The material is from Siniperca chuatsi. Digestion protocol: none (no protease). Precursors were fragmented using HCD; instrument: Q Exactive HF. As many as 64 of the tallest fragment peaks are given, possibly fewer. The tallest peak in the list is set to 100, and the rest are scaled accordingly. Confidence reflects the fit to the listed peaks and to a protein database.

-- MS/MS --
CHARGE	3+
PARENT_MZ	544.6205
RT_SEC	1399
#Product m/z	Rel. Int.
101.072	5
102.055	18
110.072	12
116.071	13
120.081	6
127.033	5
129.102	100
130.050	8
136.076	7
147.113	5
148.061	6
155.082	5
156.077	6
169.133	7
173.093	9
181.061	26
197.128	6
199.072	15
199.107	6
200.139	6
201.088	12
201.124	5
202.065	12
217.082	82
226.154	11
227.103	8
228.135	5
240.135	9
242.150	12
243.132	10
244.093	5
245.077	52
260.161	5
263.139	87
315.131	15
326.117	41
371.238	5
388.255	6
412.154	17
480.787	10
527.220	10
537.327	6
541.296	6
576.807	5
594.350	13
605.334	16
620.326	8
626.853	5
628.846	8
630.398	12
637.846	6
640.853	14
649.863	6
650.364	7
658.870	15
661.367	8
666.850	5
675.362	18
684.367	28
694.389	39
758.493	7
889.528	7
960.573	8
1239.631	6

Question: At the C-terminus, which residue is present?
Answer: Leucine or isoleucine [L/I].

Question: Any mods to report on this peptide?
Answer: No, nothing to report.

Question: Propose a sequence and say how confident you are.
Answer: DEAENLAMKGGKKQL
Estimated probability: 0.99
Other contenders: none

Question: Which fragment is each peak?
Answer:
260.161	y2
388.255	y3
630.398	y6
758.493	y7
889.528	y8
960.573	y9
480.787	y9++
537.327	y10++
594.350	y11++
658.870	y12++
694.389	y13++
245.077	b2
242.150	y2-H2O
243.132	y2-NH3
371.238	y7-NH3++
649.863	y12-H2O++
650.364	y12-NH3++
217.082	a2
315.131	internal AEN
101.072	immonium Q
102.055	immonium E

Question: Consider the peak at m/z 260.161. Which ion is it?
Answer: The signal at m/z 260.161 is annotated y2: the last 2 residues (QL), charge 1+.

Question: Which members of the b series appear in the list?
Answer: b2.

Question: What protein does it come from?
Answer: Fast skeletal muscle myosin heavy chain isoform 2 (G0YU49), residues 1801 to 1815 (shared; other genes: 3).

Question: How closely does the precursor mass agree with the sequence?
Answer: Computed m/z 544.6189, giving +2.9 ppm error.